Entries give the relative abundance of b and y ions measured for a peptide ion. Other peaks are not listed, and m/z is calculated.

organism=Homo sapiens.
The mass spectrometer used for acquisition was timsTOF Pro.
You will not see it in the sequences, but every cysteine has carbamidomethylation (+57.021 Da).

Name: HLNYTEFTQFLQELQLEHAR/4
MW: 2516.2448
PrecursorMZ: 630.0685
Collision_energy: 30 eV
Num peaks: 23
383.215 18 y3
433.746 64 y7 2+
498.267 53 y8 2+
503.735 48 b8 2+
512.258 10 y4
528.257 50 b4
562.296 54 y9 2+
567.764 38 b9 2+
618.838 42 y10 2+
625.342 20 y5
629.304 9 b5
641.299 25 b10 2+
692.373 100 y11 2+
753.400 8 y6
756.402 34 y12 2+
758.347 43 b6
866.484 46 y7
905.415 18 b7
995.527 10 y8
1006.463 10 b8
1123.585 9 y9
1134.521 45 b9
1236.670 33 y10

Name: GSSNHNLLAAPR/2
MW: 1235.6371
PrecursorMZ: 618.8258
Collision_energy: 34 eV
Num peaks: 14
272.172 55 y2
343.209 14 y3
346.136 40 b4
414.246 41 y4
483.195 38 b5
527.330 15 y5
597.238 36 b6
640.414 81 y6
710.322 16 b7
754.457 82 y7
823.406 86 b8
891.516 89 y8
894.443 100 b9
965.480 51 b10

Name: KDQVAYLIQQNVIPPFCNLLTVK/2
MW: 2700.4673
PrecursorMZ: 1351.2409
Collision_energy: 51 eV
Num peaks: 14
347.229 70 y3
460.313 21 y4
471.256 42 b4
542.293 89 b5
705.357 79 b6
818.441 54 b7
931.525 100 b8
1187.642 18 b10
1188.645 21 y10
1301.685 19 b11
1301.729 63 y11
1400.753 77 b12
1400.797 18 y12
1513.837 82 b13

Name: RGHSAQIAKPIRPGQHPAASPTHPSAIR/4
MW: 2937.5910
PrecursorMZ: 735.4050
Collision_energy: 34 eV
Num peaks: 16
272.166 46 y5 2+
340.696 66 y6 2+
439.746 100 y8 2+
509.258 28 b5
543.325 28 y5
602.825 61 y12 2+
658.389 22 b12 2+
680.384 51 y6
735.384 29 y14 2+
735.426 37 b14 2+
781.432 39 y7
867.985 24 b16 2+
878.484 44 y8
995.540 66 y19 2+
1031.064 36 b20 2+
1036.553 26 y10

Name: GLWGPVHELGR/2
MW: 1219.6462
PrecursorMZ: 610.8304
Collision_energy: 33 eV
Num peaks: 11
345.224 60 y3
357.192 28 b3
414.214 80 b4
474.267 31 y4
610.335 70 b6
611.326 50 y5
710.394 11 y6
747.394 11 b7
807.447 75 y7
864.469 100 y8
1050.548 31 y9